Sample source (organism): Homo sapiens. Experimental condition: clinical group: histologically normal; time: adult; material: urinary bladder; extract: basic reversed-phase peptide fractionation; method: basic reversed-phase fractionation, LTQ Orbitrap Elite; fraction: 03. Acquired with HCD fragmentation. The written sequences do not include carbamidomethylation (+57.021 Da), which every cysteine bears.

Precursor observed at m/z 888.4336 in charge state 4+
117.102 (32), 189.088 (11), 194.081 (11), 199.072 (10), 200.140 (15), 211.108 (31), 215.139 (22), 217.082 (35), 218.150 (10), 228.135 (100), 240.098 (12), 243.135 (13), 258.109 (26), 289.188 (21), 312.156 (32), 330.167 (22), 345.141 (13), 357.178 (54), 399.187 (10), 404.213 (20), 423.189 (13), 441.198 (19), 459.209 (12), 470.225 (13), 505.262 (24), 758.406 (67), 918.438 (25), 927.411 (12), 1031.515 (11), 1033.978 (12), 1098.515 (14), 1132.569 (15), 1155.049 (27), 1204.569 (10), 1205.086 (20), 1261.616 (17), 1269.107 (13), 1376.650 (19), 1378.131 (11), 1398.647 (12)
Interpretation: VQELSELSEQVLETLHDAMHETLCPGVTDAAK
Conf.: 0.99
Mass error: +2.4 ppm | Cleavages seen: 15 of 31 | Protein's organism: Homo sapiens | Residues whose order the peaks leave open: V1-Q2, L4-L7, S8-V11, T14-H20, P25-V27, A31-K32
Identified fragments: 189.088 (internal-SE-CO); 199.072 (internal-SE-H2O); 200.140 (a(2)); 211.108 (b(2)-NH3); 215.139 (internal-TL); 217.082 (internal-SE); 218.150 (y(2)); 228.135 (b(2)); 240.098 (internal-QE-H2O); 243.135 (internal-EL); 258.109 (internal-QE); 289.188 (y(3)); 312.156 (internal-ELS-H2O); 330.167 (internal-ELS); 345.141 (internal-SEQ); 357.178 (b(3)); 404.213 (y(4)); 459.209 (internal-ELSE); 470.225 (internal-PGVTD); 505.262 (y(5)); 758.406 (y(8)); 918.438 (y(9)); 1031.515 (y(10)); 1033.978 (y(19)++); 1098.515 (y(20)++); 1132.569 (y(11)); 1155.049 (y(21)++); 1261.616 (y(12)); 1376.650 (y(25)++)